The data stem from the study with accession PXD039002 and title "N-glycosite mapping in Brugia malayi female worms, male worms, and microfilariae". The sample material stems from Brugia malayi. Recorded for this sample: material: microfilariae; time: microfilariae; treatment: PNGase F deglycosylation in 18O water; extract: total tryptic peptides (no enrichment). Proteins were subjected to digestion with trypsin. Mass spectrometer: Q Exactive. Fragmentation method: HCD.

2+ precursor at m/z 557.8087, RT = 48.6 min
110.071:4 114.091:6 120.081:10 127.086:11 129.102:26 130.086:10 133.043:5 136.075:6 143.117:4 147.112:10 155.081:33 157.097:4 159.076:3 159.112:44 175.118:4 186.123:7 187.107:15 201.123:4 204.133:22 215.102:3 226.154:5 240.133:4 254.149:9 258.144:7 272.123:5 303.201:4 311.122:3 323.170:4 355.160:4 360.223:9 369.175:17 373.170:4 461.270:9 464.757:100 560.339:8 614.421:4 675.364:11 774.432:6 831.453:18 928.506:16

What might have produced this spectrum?
SVPGVDVTGVGK, probability 99%

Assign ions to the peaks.
mz,ion
127.086,internal-PG-CO
129.102,y1-H2O
130.086,y1-NH3
147.112,y1
155.081,internal-PG
157.097,internal-GV
159.076,internal-TG
159.112,a2
186.123,y2-H2O
187.107,b2
201.123,internal-VT
204.133,y2
215.102,internal-VD
240.133,internal-VTG-H2O
254.149,internal-VPG
258.144,internal-VTG
272.123,internal-GVD
303.201,y3
323.170,b4-H2O
360.223,y4
369.175,internal-PGVD
373.170,internal-DVTG
461.270,y5
464.757,y10^2
560.339,y6
675.364,y7
774.432,y8
831.453,y9
928.506,y10

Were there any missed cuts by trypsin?
There are none.

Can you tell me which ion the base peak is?
The peak at m/z 464.757 is assigned to y10^2, which represents the last 10 residues (PGVDVTGVGK), charge 2+.

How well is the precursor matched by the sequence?
Taking 557.8088 as the calculated m/z, the error equals -0.1 ppm.